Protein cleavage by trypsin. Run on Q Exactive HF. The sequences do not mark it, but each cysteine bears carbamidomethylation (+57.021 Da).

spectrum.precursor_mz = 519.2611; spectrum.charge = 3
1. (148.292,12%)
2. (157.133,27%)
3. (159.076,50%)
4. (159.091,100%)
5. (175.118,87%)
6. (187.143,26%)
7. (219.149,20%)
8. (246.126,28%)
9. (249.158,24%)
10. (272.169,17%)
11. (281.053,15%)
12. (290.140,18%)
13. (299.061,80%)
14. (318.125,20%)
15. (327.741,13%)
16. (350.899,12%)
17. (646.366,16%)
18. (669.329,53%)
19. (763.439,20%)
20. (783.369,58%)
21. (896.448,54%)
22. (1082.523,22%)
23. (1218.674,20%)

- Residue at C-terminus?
  It is arginine (R).

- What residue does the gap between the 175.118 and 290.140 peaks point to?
  The step is 115.022; aspartate (D) has residue mass 115.027 and matches it.

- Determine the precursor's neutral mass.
  Take the m/z, subtract 1.00728, multiply what remains by 3, and you get 1554.761 Da.

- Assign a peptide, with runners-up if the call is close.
  1) SALAMWLNHLEDR (99%)

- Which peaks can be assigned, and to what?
  159.076 b2, 159.091 imm W, 175.118 y1, 290.140 y2, 318.125 int(MW), 669.329 y5, 783.369 y6, 896.448 y7, 1082.523 y8

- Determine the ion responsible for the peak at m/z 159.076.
  It is b2 at m/z 159.076: the first 2 residues (SA), charge 1+.

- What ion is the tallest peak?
  Ion: imm W. m/z: 159.091. Corresponds to the immonium ion of tryptophan.

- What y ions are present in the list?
  y1, y2, y5, y6, y7 and y8.

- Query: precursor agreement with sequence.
  m/z calculated: 519.2610. Resulting error: +0.1 ppm.